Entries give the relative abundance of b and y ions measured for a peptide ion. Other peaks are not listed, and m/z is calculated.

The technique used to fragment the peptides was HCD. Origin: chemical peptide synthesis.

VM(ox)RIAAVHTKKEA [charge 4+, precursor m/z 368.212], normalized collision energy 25
202.110 = 2 <b3 2+>
258.652 = 2 <b4 2+>
288.671 = 4 <y5 2+>
298.837 = 2 <b8 3+>
329.689 = 2 <b6 2+>
347.193 = 4 <y3>
357.201 = 10 <y6 2+>
403.212 = 2 <b3>
406.735 = 3 <y7 2+>
408.579 = 12 <y11 3+>
417.917 = 2 <b11 3+>
442.253 = 13 <y8 2+>
457.591 = 100 <y12 3+>
460.931 = 4 <b12 3+>
475.287 = 4 <y4>
477.772 = 14 <y9 2+>
534.314 = 1 <y10 2+>
576.335 = 8 <y5>
658.370 = 9 <b6>
713.394 = 3 <y6>
757.439 = 2 <b7>

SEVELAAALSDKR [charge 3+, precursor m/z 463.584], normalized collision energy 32
175.119 = 23 <y1>
217.082 = 100 <b2>
253.140 = 1 <y4 2+>
303.214 = 83 <y2>
309.682 = 6 <y5 2+>
316.150 = 9 <b3>
345.201 = 15 <y6 2+>
380.719 = 24 <y7 2+>
416.238 = 33 <y8 2+>
418.241 = 8 <y3>
472.780 = 32 <y9 2+>
505.273 = 39 <y4>
537.301 = 24 <y10 2+>
586.835 = 21 <y11 2+>
618.357 = 47 <y5>
689.394 = 62 <y6>
760.431 = 80 <y7>
831.468 = 68 <y8>
944.552 = 31 <y9>
1073.595 = 5 <y10>

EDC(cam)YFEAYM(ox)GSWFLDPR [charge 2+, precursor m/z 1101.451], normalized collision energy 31
175.119 = 4 <y1>
272.172 = 100 <y2>
387.199 = 1 <y3>
405.107 = 10 <b3>
500.283 = 1 <y4>
568.171 = 3 <b4>
647.351 = 4 <y5>
715.239 = 1 <b5>
833.430 = 3 <y6>
977.484 = 8 <y8>
1124.519 = 3 <y9>
1287.583 = 5 <y10>
1358.620 = 3 <y11>
1487.662 = 1 <y12>

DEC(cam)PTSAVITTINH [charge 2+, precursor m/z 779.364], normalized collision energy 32
156.077 = 100 <y1>
245.077 = 61 <b2>
270.120 = 57 <y2>
383.204 = 22 <y3>
405.107 = 67 <b3>
484.251 = 34 <y4>
577.314 = 24 <y11 2+>
585.299 = 61 <y5>
657.330 = 24 <y12 2+>
698.383 = 59 <y6>
761.277 = 7 <b7>
797.452 = 38 <y7>
860.345 = 5 <b8>
868.489 = 25 <y8>
955.521 = 35 <y9>
1056.568 = 18 <y10>
1153.621 = 66 <y11>

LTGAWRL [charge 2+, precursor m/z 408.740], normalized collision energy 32
132.102 = 6 <y1>
215.139 = 11 <b2>
288.203 = 4 <y2>
474.282 = 15 <y3>
545.319 = 9 <y4>
602.341 = 100 <y5>
685.378 = 5 <b6>
703.389 = 78 <y6>

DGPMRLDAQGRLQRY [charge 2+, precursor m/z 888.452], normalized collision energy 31
338.182 = 1 <y2>
496.275 = 2 <y8 2+>
557.250 = 1 <b5>
579.325 = 1 <y4>
670.334 = 6 <b6>
785.361 = 11 <b7>
792.448 = 1 <y6>
797.915 = 43 <b14 2+>
830.939 = 100 <y14 2+>
991.543 = 9 <y8>
1219.654 = 1 <y10>

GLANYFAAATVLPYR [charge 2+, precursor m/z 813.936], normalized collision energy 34
171.113 = 45 <b2>
175.119 = 23 <y1>
242.150 = 24 <b3>
338.182 = 5 <y2>
356.193 = 13 <b4>
435.235 = 84 <y3>
519.256 = 22 <b5>
548.319 = 41 <y4>
647.388 = 18 <y5>
666.325 = 2 <b6>
737.362 = 2 <b7>
748.435 = 37 <y6>
808.399 = 1 <b8>
819.472 = 52 <y7>
890.509 = 74 <y8>
961.547 = 100 <y9>
1108.615 = 95 <y10>
1271.678 = 25 <y11>
1385.721 = 10 <y12>
1456.758 = 5 <y13>

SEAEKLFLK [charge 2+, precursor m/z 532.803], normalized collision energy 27
147.113 = 38 <y1>
217.082 = 79 <b2>
260.197 = 17 <y2>
288.119 = 17 <b3>
407.265 = 12 <y3>
417.162 = 8 <b4>
424.766 = 83 <y7 2+>
489.287 = 21 <y8 2+>
520.349 = 17 <y4>
648.444 = 21 <y5>
658.341 = 12 <b6>
777.487 = 29 <y6>
805.409 = 21 <b7>
848.524 = 100 <y7>
918.493 = 25 <b8>

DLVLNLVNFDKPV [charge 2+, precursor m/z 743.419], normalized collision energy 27
215.139 = 100 <y2>
229.118 = 74 <b2>
328.187 = 73 <b3>
343.234 = 16 <y3>
441.271 = 13 <b4>
458.261 = 9 <y4>
555.314 = 15 <b5>
579.830 = 4 <y10 2+>
605.329 = 11 <y5>
629.364 = 3 <y11 2+>
668.398 = 29 <b6>
719.372 = 35 <y6>
767.466 = 11 <b7>
818.441 = 34 <y7>
881.509 = 3 <b8>
931.525 = 17 <y8>
1028.578 = 11 <b9>
1045.568 = 46 <y9>
1143.604 = 4 <b10>
1158.652 = 40 <y10>
1257.720 = 8 <y11>
1271.699 = 3 <b11>

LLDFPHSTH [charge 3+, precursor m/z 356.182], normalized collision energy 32
156.077 = 61 <y1>
241.111 = 49 <y4 2+>
257.124 = 27 <y2>
289.638 = 100 <y5 2+>
344.156 = 70 <y3>
481.215 = 53 <y4>
578.268 = 95 <y5>
725.337 = 8 <y6>
840.363 = 12 <y7>

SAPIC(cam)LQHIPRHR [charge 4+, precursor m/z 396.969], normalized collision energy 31
159.076 = 18 <b2>
175.119 = 32 <y1>
283.169 = 10 <y4 2+>
312.178 = 6 <y2>
339.712 = 7 <y5 2+>
406.221 = 10 <y9 3+>
408.241 = 21 <y6 2+>
443.916 = 6 <y10 3+>
472.270 = 16 <y7 2+>
476.266 = 11 <y11 3+>
528.812 = 25 <y8 2+>
565.332 = 10 <y4>
608.828 = 100 <y9 2+>
665.370 = 39 <y10 2+>
815.475 = 1 <y6>

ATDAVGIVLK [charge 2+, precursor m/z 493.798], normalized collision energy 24
147.113 = 5 <y1>
173.092 = 39 <b2>
260.197 = 5 <y2>
288.119 = 17 <b3>
359.156 = 20 <b4>
359.265 = 7 <y3>
407.755 = 2 <y8 2+>
458.225 = 8 <b5>
458.279 = 10 <y9 2+>
472.349 = 3 <y4>
515.246 = 1 <b6>
529.371 = 52 <y5>
628.330 = 2 <b7>
628.439 = 36 <y6>
699.476 = 27 <y7>
727.398 = 3 <b8>
814.503 = 100 <y8>
915.551 = 5 <y9>